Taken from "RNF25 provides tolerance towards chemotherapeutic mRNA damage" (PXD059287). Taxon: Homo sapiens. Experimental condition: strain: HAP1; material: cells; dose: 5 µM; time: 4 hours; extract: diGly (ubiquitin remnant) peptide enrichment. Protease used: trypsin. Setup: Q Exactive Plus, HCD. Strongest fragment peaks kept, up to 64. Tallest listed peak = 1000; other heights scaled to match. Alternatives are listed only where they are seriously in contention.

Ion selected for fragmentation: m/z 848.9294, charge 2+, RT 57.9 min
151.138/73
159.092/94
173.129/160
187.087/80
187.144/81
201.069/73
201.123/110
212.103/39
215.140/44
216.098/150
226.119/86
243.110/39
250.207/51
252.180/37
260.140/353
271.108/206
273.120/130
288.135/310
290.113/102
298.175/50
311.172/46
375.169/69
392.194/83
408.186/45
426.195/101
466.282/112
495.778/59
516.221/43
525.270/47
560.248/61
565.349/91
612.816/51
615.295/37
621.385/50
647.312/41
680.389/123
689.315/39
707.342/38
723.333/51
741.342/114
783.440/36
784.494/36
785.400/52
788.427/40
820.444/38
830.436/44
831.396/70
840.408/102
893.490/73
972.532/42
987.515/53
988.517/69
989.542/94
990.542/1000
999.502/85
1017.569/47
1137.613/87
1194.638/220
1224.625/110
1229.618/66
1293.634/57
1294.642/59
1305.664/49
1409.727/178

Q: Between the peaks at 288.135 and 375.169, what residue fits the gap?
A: The gap equals 87.034 and corresponds to serine (S), which has a residue mass of 87.032.

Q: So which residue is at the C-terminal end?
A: Lysine [K].

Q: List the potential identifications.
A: TWSQGFPGGVDVSEVK[Label:2H(4)]
Confidence in the match: 99%

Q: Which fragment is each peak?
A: y10 = 990.542; a2 = 260.140; b2 = 288.135; y12 = 1194.638; y14 = 1409.727; SQ internal = 216.098; SQG internal = 273.120; y4 = 466.282; precursor-NH3²⁺ = 840.408; Imm-W = 159.092; y5 = 565.349; y11 = 1137.613; y9 = 893.490; y1 = 151.138; b3 = 375.169; b5 = 560.248; y10²⁺ = 495.778; y2 = 250.207; y13-NH3 = 1305.664; PGGVDV internal = 525.270; PGGV internal = 311.172; y10-H2O = 972.532; b6-H2O = 689.315; PGG internal = 212.103

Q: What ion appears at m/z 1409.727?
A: m/z 1409.727 is assigned as y14, that is, the last 14 residues (SQGFPGGVDVSEVK), charge 1+.

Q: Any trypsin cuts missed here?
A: Missed cleavages: none.